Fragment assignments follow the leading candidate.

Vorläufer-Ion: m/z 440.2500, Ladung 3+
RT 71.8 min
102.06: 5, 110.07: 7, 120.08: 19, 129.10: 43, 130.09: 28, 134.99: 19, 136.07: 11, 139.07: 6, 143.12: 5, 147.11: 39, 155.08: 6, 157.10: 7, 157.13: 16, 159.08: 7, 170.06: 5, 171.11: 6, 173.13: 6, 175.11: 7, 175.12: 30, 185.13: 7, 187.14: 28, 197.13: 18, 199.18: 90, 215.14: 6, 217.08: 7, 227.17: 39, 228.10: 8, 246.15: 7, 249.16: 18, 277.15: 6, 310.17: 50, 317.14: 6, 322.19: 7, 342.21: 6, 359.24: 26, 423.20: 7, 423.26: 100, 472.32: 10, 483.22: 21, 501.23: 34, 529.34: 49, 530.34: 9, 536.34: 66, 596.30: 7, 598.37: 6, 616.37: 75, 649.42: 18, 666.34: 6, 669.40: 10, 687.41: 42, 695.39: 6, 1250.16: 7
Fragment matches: {"a(2)": 175.11, "y(1)": 175.12, "internal SSAA": 317.14, "y(3)-NH3": 342.21, "y(3)": 359.24, "y(4)": 472.32, "b(6)-H2O": 501.23, "y(5)": 529.34, "y(6)-H2O": 598.37, "y(6)": 616.37, "y(7)-H2O": 669.40, "y(7)": 687.41}
Candidates, best first:
* TTSSAAIASGLALR	90%
Chemical formula: C55H99N17O20
Monoisotopic mass: 1317.7252 Da
Precursor mass error: +2.2 ppm
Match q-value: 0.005
Organism: Vibrio cholerae
Measured neutral mass: 1317.728 Da
Residues whose order the peaks leave open: T1-I7, A12-L13

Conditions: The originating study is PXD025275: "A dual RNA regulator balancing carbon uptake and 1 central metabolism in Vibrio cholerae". This one is from Vibrio cholerae O1 biovar El Tor str. N16961. Anti-FLAG co-immunoprecipitation from mid-log LB cultures; SP3 cleanup, reduction, alkylation, trypsin digestion; nanoLC on Acclaim PepMap C18 (50 cm) coupled to Q Exactive Plus; Proteome Discoverer SequestHT search. Experimental condition: material: cell lysate immunoprecipitate; genotype: wild type with empty vector control; treatment: anti-FLAG pull-down; medium: LB; time: mid-log phase. Enzyme used for proteolysis: trypsin. Instrument: Q Exactive Plus, HCD.